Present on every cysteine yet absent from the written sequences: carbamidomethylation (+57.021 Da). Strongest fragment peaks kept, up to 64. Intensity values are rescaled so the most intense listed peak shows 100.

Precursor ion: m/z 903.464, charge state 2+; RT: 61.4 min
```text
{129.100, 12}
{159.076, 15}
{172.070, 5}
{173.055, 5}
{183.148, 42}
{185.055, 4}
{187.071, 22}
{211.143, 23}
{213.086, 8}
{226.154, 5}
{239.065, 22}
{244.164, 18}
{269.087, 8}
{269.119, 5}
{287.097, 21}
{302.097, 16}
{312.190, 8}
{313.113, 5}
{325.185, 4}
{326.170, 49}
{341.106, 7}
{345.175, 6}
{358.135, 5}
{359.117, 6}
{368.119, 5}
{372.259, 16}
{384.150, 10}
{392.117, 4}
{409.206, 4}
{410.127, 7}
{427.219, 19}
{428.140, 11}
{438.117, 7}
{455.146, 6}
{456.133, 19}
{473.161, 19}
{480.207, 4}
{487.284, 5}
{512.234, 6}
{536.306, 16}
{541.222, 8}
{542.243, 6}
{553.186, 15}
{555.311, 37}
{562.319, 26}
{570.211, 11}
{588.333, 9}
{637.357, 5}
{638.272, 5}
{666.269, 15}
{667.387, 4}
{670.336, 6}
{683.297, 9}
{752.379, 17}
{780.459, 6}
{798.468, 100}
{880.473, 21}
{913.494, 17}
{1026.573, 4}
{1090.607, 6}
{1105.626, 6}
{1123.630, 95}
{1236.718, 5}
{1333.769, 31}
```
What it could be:
1) DADGNPLPIDPLTDKPK (almost certain)
Chemical formula: C79H128N20O28; Bonds covered: 13 of 16; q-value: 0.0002; Species: Nitrospira moscoviensis; Neutral mass: 1804.913 Da
Annotation:
  129.100 y1-H2O
  159.076 a2
  172.070 internal GN
  173.055 internal DG
  183.148 internal PL-CO
  187.071 b2
  211.143 internal PL
  213.086 internal DP
  226.154 y2-H2O
  244.164 y2
  287.097 internal DGN
  302.097 b3
  312.190 internal PLT
  325.185 internal NPL
  326.170 internal PID
  341.106 b4-H2O
  345.175 internal TDK
  358.135 internal ADGN
  359.117 b4
  372.259 y3
  384.150 internal DGNP
  427.219 internal DPLT
  455.146 b5-H2O
  456.133 b5-NH3
  473.161 b5
  487.284 y4
  536.306 internal PLPID
  553.186 b6-NH3
  555.311 internal PLTDK
  562.319 y10^2
  570.211 b6
  588.333 y5
  637.357 internal PIDPLT
  666.269 b7-NH3
  667.387 y12^2
  683.297 b7
  780.459 y7-H2O
  798.468 y7
  913.494 y8
  1026.573 y9
  1105.626 y10-H2O
  1123.630 y10
  1236.718 y11
  1333.769 y12

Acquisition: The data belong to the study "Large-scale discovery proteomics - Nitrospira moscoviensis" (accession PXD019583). Origin (species): Nitrospira moscoviensis. Conditions of this sample: run type: fraction series; strain: M-1; genome: NZ_CP011801.1; material: cells; medium: NOB mineral salts medium with nitrite; setting: membrane bioreactor, steady state; extract: soluble protein fraction, high pH reversed-phase fractionated; fraction: high pH fraction 3. Cleavage enzyme: trypsin. Analysis was carried out on Q Exactive.